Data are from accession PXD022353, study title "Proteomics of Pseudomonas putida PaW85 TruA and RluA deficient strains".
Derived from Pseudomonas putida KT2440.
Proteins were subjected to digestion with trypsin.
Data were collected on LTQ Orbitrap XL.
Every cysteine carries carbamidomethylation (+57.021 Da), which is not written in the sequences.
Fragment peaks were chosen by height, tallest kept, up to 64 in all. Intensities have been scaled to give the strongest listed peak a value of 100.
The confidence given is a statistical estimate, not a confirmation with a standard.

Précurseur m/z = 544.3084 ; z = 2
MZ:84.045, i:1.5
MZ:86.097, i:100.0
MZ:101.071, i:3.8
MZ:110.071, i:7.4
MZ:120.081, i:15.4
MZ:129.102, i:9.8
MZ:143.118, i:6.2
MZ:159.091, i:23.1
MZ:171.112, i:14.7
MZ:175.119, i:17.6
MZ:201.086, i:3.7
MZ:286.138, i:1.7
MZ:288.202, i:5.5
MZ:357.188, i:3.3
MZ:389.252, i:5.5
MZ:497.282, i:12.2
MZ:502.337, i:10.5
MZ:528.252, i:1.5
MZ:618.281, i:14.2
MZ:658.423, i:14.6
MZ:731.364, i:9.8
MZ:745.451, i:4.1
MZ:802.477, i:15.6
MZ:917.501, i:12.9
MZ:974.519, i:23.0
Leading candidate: LGDGSGVLTLR
Certainty: firm
Close rivals: none in contention
PTMs: none | Elemental formula: C46H82N14O16 | Calculated mass: 1086.6033 Da | Mass error: -1.0 ppm | Explained intensity: 69% | Backbone bonds with an ion: 9 of 10 | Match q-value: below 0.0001 | Protein: ATP-dependent DNA helicase RecG (recG, Q88C73) | Location: 83-93 | Protein's organism: Pseudomonas putida | Precursor neutral mass: 1086.602 Da
Ions assigned: 86.097 (imm(L/I)), 143.118 (a2), 171.112 (b2), 175.119 (y1), 286.138 (b3), 288.202 (y2), 389.252 (y3), 502.337 (y4), 658.423 (y6), 745.451 (y7), 802.477 (y8), 917.501 (y9), 974.519 (y10)